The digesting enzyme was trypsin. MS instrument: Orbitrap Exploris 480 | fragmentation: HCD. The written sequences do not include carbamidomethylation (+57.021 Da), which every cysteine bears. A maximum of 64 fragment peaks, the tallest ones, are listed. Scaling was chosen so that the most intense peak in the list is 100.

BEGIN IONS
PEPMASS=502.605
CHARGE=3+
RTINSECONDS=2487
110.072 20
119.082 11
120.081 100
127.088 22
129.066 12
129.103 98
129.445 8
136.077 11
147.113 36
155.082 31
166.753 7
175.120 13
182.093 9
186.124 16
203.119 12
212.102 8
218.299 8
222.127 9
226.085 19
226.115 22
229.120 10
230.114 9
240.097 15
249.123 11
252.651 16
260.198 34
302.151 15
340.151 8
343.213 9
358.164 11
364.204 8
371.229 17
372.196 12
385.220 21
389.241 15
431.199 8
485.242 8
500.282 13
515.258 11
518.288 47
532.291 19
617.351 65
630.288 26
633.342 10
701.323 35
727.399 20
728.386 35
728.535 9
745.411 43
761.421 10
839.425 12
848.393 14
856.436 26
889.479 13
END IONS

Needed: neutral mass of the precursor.
1504.793 Da, which is the difference m/z − 1.00728 multiplied by 3.

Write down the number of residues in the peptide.
It contains 13 residues.

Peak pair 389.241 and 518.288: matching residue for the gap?
The spacing of 129.047 matches glutamate (E), whose residue mass is 129.043.

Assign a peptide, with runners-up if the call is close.
GKQAFTQQVEELK, probability 0.99

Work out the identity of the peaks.
F immonium	120.081
y1-18	129.103
y1	147.113
b2	186.124
int(TQ-18)	212.102
int(VE)	229.120
int(TQ)	230.114
int(FT)	249.123
y2	260.198
int(VEE-18)	340.151
int(VEE)	358.164
y6-18^2	364.204
y3-18	371.229
b7-18^2	372.196
b4	385.220
y3	389.241
b5-17	515.258
y4	518.288
b5	532.291
y5	617.351
b6	633.342
y6-18	727.399
y6-17	728.386
y6	745.411
y7-17	856.436

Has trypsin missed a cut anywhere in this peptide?
1 missed, following K2.